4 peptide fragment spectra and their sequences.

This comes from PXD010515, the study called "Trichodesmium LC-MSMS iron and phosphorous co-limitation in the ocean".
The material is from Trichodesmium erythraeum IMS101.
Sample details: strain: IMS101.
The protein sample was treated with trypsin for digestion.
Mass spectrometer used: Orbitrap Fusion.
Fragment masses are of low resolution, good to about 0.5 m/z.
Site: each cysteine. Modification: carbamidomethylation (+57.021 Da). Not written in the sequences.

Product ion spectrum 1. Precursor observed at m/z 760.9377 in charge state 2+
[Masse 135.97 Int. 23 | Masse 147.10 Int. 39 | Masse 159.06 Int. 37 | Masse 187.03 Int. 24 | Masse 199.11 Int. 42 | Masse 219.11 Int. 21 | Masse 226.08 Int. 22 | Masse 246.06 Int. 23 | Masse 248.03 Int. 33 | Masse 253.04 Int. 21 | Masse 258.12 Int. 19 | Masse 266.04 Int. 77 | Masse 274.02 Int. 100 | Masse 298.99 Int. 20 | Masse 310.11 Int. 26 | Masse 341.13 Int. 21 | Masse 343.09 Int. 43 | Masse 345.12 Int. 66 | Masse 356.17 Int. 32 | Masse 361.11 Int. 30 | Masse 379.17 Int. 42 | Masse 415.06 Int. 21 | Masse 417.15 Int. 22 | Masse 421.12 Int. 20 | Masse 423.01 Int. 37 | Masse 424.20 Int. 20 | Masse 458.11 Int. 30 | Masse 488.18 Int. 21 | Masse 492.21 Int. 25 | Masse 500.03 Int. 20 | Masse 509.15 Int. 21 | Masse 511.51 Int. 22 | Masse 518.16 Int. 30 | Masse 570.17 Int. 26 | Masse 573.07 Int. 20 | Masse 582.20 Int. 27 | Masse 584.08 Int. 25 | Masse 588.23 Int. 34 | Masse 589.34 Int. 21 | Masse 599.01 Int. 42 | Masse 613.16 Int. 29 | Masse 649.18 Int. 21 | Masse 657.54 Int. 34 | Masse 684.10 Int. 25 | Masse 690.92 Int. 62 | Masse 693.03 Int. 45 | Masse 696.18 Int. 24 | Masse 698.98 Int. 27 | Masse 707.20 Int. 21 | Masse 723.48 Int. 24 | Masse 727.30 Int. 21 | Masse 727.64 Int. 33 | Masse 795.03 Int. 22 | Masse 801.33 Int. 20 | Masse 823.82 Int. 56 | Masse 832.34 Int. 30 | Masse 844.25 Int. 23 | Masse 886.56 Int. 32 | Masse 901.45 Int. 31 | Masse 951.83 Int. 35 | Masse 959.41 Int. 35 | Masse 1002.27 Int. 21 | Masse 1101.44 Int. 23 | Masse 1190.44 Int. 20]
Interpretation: GAHLITIEIDIPTK
Confidence: very likely
Formula: C69H117N17O21 | Source protein: Chaperone protein DnaJ (dnaJ, Q114R3) | Organism: Trichodesmium erythraeum | Order not shown by the fragments: G1-H3, T6-D10, P12-T13
Fragment ions:
[Masse 135.97 Int. 23 [?] | Masse 147.10 Int. 39 [y1] | Masse 159.06 Int. 37 [?] | Masse 187.03 Int. 24 [?] | Masse 199.11 Int. 42 [?] | Masse 219.11 Int. 21 [?] | Masse 226.08 Int. 22 [?] | Masse 246.06 Int. 23 [?] | Masse 248.03 Int. 33 [y2 or b3-H2O] | Masse 253.04 Int. 21 [?] | Masse 258.12 Int. 19 [?] | Masse 266.04 Int. 77 [b3] | Masse 274.02 Int. 100 [?] | Masse 298.99 Int. 20 [?] | Masse 310.11 Int. 26 [?] | Masse 341.13 Int. 21 [?] | Masse 343.09 Int. 43 [?] | Masse 345.12 Int. 66 [y3] | Masse 356.17 Int. 32 [?] | Masse 361.11 Int. 30 [b4-H2O] | Masse 379.17 Int. 42 [b4] | Masse 415.06 Int. 21 [?] | Masse 417.15 Int. 22 [?] | Masse 421.12 Int. 20 [?] | Masse 423.01 Int. 37 [?] | Masse 424.20 Int. 20 [?] | Masse 458.11 Int. 30 [y4] | Masse 488.18 Int. 21 [?] | Masse 492.21 Int. 25 [b5] | Masse 500.03 Int. 20 [?] | Masse 509.15 Int. 21 [?] | Masse 511.51 Int. 22 [?] | Masse 518.16 Int. 30 [?] | Masse 570.17 Int. 26 [?] | Masse 573.07 Int. 20 [?] | Masse 582.20 Int. 27 [?] | Masse 584.08 Int. 25 [?] | Masse 588.23 Int. 34 [?] | Masse 589.34 Int. 21 [?] | Masse 599.01 Int. 42 [?] | Masse 613.16 Int. 29 [?] | Masse 649.18 Int. 21 [?] | Masse 657.54 Int. 34 [?] | Masse 684.10 Int. 25 [?] | Masse 690.92 Int. 62 [?] | Masse 693.03 Int. 45 [?] | Masse 696.18 Int. 24 [?] | Masse 698.98 Int. 27 [?] | Masse 707.20 Int. 21 [?] | Masse 723.48 Int. 24 [y13-H2O++] | Masse 727.30 Int. 21 [?] | Masse 727.64 Int. 33 [?] | Masse 795.03 Int. 22 [?] | Masse 801.33 Int. 20 [?] | Masse 823.82 Int. 56 [?] | Masse 832.34 Int. 30 [?] | Masse 844.25 Int. 23 [?] | Masse 886.56 Int. 32 [?] | Masse 901.45 Int. 31 [?] | Masse 951.83 Int. 35 [?] | Masse 959.41 Int. 35 [?] | Masse 1002.27 Int. 21 [?] | Masse 1101.44 Int. 23 [?] | Masse 1190.44 Int. 20 [?]]

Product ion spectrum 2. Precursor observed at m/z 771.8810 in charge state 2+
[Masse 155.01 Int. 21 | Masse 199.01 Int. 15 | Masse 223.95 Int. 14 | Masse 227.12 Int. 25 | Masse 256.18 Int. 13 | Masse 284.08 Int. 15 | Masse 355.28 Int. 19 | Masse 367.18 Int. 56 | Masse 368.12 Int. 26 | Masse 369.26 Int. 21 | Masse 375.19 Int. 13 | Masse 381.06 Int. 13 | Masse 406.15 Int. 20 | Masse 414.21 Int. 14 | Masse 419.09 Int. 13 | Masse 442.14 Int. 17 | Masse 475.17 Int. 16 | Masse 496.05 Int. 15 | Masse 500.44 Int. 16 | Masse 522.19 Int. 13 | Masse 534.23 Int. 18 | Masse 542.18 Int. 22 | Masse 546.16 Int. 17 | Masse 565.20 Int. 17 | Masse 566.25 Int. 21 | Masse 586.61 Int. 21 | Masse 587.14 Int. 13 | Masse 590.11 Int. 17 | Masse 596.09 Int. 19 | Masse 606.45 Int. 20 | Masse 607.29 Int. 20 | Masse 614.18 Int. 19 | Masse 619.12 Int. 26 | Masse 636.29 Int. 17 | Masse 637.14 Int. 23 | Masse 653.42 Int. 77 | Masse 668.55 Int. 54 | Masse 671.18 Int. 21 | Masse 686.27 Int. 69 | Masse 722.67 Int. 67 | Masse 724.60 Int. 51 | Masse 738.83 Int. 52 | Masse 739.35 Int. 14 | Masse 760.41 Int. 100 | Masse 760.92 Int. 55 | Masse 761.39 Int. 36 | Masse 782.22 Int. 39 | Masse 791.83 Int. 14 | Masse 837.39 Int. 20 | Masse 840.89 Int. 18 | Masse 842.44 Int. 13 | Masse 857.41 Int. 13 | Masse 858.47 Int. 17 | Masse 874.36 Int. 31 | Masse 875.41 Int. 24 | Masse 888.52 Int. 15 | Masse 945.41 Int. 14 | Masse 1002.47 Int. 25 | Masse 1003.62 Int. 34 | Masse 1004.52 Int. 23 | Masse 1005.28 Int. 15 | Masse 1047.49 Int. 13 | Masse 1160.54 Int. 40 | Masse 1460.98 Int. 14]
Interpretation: VGPESAGANPGPAAYGK
Confidence: near certain
Formula: C67H103N19O23 | Source protein: 5-oxoprolinase (ATP-hydrolyzing) (Tery_1019, Q117C9) | Organism: Trichodesmium erythraeum | Order not shown by the fragments: G2-E4, S5-A6, P10-G11, P12-A14, Y15-K17
Fragment ions:
[Masse 155.01 Int. 21 [?] | Masse 199.01 Int. 15 [?] | Masse 223.95 Int. 14 [?] | Masse 227.12 Int. 25 [?] | Masse 256.18 Int. 13 [?] | Masse 284.08 Int. 15 [?] | Masse 355.28 Int. 19 [?] | Masse 367.18 Int. 56 [y3] | Masse 368.12 Int. 26 [?] | Masse 369.26 Int. 21 [?] | Masse 375.19 Int. 13 [?] | Masse 381.06 Int. 13 [?] | Masse 406.15 Int. 20 [?] | Masse 414.21 Int. 14 [?] | Masse 419.09 Int. 13 [?] | Masse 442.14 Int. 17 [a5] | Masse 475.17 Int. 16 [?] | Masse 496.05 Int. 15 [?] | Masse 500.44 Int. 16 [?] | Masse 522.19 Int. 13 [?] | Masse 534.23 Int. 18 [?] | Masse 542.18 Int. 22 [?] | Masse 546.16 Int. 17 [?] | Masse 565.20 Int. 17 [?] | Masse 566.25 Int. 21 [?] | Masse 586.61 Int. 21 [?] | Masse 587.14 Int. 13 [?] | Masse 590.11 Int. 17 [?] | Masse 596.09 Int. 19 [?] | Masse 606.45 Int. 20 [y6] | Masse 607.29 Int. 20 [?] | Masse 614.18 Int. 19 [?] | Masse 619.12 Int. 26 [?] | Masse 636.29 Int. 17 [?] | Masse 637.14 Int. 23 [?] | Masse 653.42 Int. 77 [?] | Masse 668.55 Int. 54 [?] | Masse 671.18 Int. 21 [?] | Masse 686.27 Int. 69 [?] | Masse 722.67 Int. 67 [y16++] | Masse 724.60 Int. 51 [?] | Masse 738.83 Int. 52 [?] | Masse 739.35 Int. 14 [?] | Masse 760.41 Int. 100 [y8] | Masse 760.92 Int. 55 [?] | Masse 761.39 Int. 36 [?] | Masse 782.22 Int. 39 [?] | Masse 791.83 Int. 14 [?] | Masse 837.39 Int. 20 [?] | Masse 840.89 Int. 18 [?] | Masse 842.44 Int. 13 [?] | Masse 857.41 Int. 13 [y9-NH3] | Masse 858.47 Int. 17 [?] | Masse 874.36 Int. 31 [y9] | Masse 875.41 Int. 24 [?] | Masse 888.52 Int. 15 [?] | Masse 945.41 Int. 14 [y10] | Masse 1002.47 Int. 25 [y11] | Masse 1003.62 Int. 34 [?] | Masse 1004.52 Int. 23 [?] | Masse 1005.28 Int. 15 [?] | Masse 1047.49 Int. 13 [?] | Masse 1160.54 Int. 40 [y13] | Masse 1460.98 Int. 14 [?]]

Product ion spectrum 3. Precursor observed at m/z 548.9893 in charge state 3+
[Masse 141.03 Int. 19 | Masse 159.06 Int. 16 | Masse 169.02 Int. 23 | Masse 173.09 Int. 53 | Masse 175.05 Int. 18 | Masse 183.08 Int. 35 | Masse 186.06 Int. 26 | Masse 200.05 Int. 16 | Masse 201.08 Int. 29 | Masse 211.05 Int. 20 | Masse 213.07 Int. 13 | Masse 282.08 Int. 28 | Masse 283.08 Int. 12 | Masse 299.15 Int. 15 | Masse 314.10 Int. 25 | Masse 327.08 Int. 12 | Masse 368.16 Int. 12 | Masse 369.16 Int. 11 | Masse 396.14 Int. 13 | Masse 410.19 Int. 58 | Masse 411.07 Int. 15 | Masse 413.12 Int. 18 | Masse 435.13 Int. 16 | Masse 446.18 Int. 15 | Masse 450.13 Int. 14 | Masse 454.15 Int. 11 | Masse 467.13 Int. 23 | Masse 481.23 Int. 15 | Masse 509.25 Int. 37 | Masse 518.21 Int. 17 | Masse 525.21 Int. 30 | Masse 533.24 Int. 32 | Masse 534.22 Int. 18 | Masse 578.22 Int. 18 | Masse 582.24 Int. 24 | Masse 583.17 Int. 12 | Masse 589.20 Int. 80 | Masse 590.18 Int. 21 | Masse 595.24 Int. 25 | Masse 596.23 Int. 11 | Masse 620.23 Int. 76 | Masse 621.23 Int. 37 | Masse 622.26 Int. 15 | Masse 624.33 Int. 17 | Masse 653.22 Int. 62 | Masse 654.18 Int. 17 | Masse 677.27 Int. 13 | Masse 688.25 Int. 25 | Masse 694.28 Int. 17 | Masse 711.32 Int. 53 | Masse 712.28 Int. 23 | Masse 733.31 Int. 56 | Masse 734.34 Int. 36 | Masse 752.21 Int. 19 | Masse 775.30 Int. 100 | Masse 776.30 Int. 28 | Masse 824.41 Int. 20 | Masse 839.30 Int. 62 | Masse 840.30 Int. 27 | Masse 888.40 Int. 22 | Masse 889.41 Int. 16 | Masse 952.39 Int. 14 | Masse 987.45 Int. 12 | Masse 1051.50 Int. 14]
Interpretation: SIIVVGETILSSALSR
Confidence: near certain
Formula: C72H129N19O24 | Source protein: Succinate dehydrogenase flavoprotein subunit (Tery_2474, Q111Z1) | Organism: Trichodesmium erythraeum | Order not shown by the fragments: S1-I2, V5-I9, A13-S15
Fragment ions:
[Masse 141.03 Int. 19 [?] | Masse 159.06 Int. 16 [?] | Masse 169.02 Int. 23 [?] | Masse 173.09 Int. 53 [a2] | Masse 175.05 Int. 18 [y1] | Masse 183.08 Int. 35 [?] | Masse 186.06 Int. 26 [?] | Masse 200.05 Int. 16 [?] | Masse 201.08 Int. 29 [b2] | Masse 211.05 Int. 20 [?] | Masse 213.07 Int. 13 [?] | Masse 282.08 Int. 28 [?] | Masse 283.08 Int. 12 [?] | Masse 299.15 Int. 15 [?] | Masse 314.10 Int. 25 [b3] | Masse 327.08 Int. 12 [?] | Masse 368.16 Int. 12 [?] | Masse 369.16 Int. 11 [?] | Masse 396.14 Int. 13 [?] | Masse 410.19 Int. 58 [?] | Masse 411.07 Int. 15 [?] | Masse 413.12 Int. 18 [b4] | Masse 435.13 Int. 16 [?] | Masse 446.18 Int. 15 [y4] | Masse 450.13 Int. 14 [?] | Masse 454.15 Int. 11 [?] | Masse 467.13 Int. 23 [?] | Masse 481.23 Int. 15 [?] | Masse 509.25 Int. 37 [?] | Masse 518.21 Int. 17 [?] | Masse 525.21 Int. 30 [?] | Masse 533.24 Int. 32 [y5] | Masse 534.22 Int. 18 [?] | Masse 578.22 Int. 18 [?] | Masse 582.24 Int. 24 [?] | Masse 583.17 Int. 12 [?] | Masse 589.20 Int. 80 [?] | Masse 590.18 Int. 21 [?] | Masse 595.24 Int. 25 [?] | Masse 596.23 Int. 11 [?] | Masse 620.23 Int. 76 [y6] | Masse 621.23 Int. 37 [y6 isotope] | Masse 622.26 Int. 15 [?] | Masse 624.33 Int. 17 [?] | Masse 653.22 Int. 62 [?] | Masse 654.18 Int. 17 [?] | Masse 677.27 Int. 13 [?] | Masse 688.25 Int. 25 [?] | Masse 694.28 Int. 17 [?] | Masse 711.32 Int. 53 [?] | Masse 712.28 Int. 23 [?] | Masse 733.31 Int. 56 [y7] | Masse 734.34 Int. 36 [?] | Masse 752.21 Int. 19 [?] | Masse 775.30 Int. 100 [?] | Masse 776.30 Int. 28 [?] | Masse 824.41 Int. 20 [?] | Masse 839.30 Int. 62 [?] | Masse 840.30 Int. 27 [?] | Masse 888.40 Int. 22 [?] | Masse 889.41 Int. 16 [?] | Masse 952.39 Int. 14 [?] | Masse 987.45 Int. 12 [?] | Masse 1051.50 Int. 14 [?]]

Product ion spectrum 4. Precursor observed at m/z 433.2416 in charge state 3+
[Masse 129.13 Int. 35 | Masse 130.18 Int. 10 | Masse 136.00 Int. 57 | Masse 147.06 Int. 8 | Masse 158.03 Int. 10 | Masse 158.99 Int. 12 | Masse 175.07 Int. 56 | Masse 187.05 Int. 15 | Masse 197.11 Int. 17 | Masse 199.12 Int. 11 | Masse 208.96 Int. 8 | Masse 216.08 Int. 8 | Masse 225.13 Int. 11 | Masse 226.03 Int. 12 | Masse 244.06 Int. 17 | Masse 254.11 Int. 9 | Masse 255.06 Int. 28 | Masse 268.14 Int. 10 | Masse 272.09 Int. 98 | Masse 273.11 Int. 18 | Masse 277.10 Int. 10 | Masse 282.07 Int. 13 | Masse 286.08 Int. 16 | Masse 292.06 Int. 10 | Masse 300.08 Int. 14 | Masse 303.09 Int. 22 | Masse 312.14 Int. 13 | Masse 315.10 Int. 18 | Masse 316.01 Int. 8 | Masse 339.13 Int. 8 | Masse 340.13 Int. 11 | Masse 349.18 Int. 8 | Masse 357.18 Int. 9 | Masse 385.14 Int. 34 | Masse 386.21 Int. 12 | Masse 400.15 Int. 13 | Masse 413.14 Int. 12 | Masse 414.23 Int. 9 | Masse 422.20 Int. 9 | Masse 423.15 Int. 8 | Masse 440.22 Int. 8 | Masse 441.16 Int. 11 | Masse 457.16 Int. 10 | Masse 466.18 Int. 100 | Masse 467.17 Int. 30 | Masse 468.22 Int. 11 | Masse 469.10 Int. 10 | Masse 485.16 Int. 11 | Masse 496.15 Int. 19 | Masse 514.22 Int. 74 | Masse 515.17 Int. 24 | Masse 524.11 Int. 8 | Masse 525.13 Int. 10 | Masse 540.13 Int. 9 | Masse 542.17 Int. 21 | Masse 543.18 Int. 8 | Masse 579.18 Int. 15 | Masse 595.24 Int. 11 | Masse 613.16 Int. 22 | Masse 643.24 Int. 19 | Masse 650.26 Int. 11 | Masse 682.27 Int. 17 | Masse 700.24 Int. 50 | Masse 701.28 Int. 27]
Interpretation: LKNELGEEIPR
Confidence: near certain
Formula: C56H96N16O19 | Source protein: Beta-ketoacyl synthase (Tery_3819, Q10Y11) | Organism: Trichodesmium erythraeum | Order not shown by the fragments: L1-E4
Fragment ions:
[Masse 129.13 Int. 35 [?] | Masse 130.18 Int. 10 [?] | Masse 136.00 Int. 57 [?] | Masse 147.06 Int. 8 [?] | Masse 158.03 Int. 10 [y1-NH3] | Masse 158.99 Int. 12 [?] | Masse 175.07 Int. 56 [y1] | Masse 187.05 Int. 15 [?] | Masse 197.11 Int. 17 [?] | Masse 199.12 Int. 11 [?] | Masse 208.96 Int. 8 [?] | Masse 216.08 Int. 8 [?] | Masse 225.13 Int. 11 [?] | Masse 226.03 Int. 12 [?] | Masse 244.06 Int. 17 [?] | Masse 254.11 Int. 9 [y2-H2O] | Masse 255.06 Int. 28 [y2-NH3] | Masse 268.14 Int. 10 [?] | Masse 272.09 Int. 98 [y2] | Masse 273.11 Int. 18 [?] | Masse 277.10 Int. 10 [?] | Masse 282.07 Int. 13 [?] | Masse 286.08 Int. 16 [?] | Masse 292.06 Int. 10 [?] | Masse 300.08 Int. 14 [?] | Masse 303.09 Int. 22 [?] | Masse 312.14 Int. 13 [?] | Masse 315.10 Int. 18 [?] | Masse 316.01 Int. 8 [?] | Masse 339.13 Int. 8 [b3-NH3] | Masse 340.13 Int. 11 [?] | Masse 349.18 Int. 8 [?] | Masse 357.18 Int. 9 [?] | Masse 385.14 Int. 34 [y3] | Masse 386.21 Int. 12 [y3 isotope] | Masse 400.15 Int. 13 [?] | Masse 413.14 Int. 12 [?] | Masse 414.23 Int. 9 [?] | Masse 422.20 Int. 9 [?] | Masse 423.15 Int. 8 [?] | Masse 440.22 Int. 8 [?] | Masse 441.16 Int. 11 [?] | Masse 457.16 Int. 10 [b8++ or a4] | Masse 466.18 Int. 100 [?] | Masse 467.17 Int. 30 [?] | Masse 468.22 Int. 11 [?] | Masse 469.10 Int. 10 [?] | Masse 485.16 Int. 11 [b4] | Masse 496.15 Int. 19 [?] | Masse 514.22 Int. 74 [y4] | Masse 515.17 Int. 24 [y4 isotope] | Masse 524.11 Int. 8 [?] | Masse 525.13 Int. 10 [?] | Masse 540.13 Int. 9 [?] | Masse 542.17 Int. 21 [?] | Masse 543.18 Int. 8 [?] | Masse 579.18 Int. 15 [?] | Masse 595.24 Int. 11 [?] | Masse 613.16 Int. 22 [?] | Masse 643.24 Int. 19 [y5] | Masse 650.26 Int. 11 [?] | Masse 682.27 Int. 17 [?] | Masse 700.24 Int. 50 [y6] | Masse 701.28 Int. 27 [y6 isotope]]